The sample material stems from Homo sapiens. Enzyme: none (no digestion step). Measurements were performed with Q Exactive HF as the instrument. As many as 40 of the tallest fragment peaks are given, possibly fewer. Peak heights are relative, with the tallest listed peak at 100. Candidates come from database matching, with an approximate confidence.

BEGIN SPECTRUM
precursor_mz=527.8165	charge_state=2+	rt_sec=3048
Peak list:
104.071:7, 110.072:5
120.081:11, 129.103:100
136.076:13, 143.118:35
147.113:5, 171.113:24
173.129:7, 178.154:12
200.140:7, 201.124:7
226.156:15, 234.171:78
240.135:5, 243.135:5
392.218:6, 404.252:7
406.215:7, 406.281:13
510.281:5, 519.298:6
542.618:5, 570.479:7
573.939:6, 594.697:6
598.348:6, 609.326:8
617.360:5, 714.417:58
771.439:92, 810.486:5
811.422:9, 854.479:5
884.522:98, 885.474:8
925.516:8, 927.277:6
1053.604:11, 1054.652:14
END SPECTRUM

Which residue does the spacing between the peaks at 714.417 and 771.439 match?
Gap: 57.022 | Match: glycine (G) | Residue mass: 57.021

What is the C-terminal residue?
K, lysine.

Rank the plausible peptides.
AVLGPNVSIGK, confident

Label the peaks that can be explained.
129.103: y1-18 | 143.118: a2 | 147.113: y1 | 171.113: b2 | 173.129: int(SI-28) | 201.124: int(SI) | 404.252: y4 | 617.360: y6 | 714.417: y7 | 771.439: y8 | 884.522: y9

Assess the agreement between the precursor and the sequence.
Since the calculated m/z is 527.8164, the error works out to +0.2 ppm.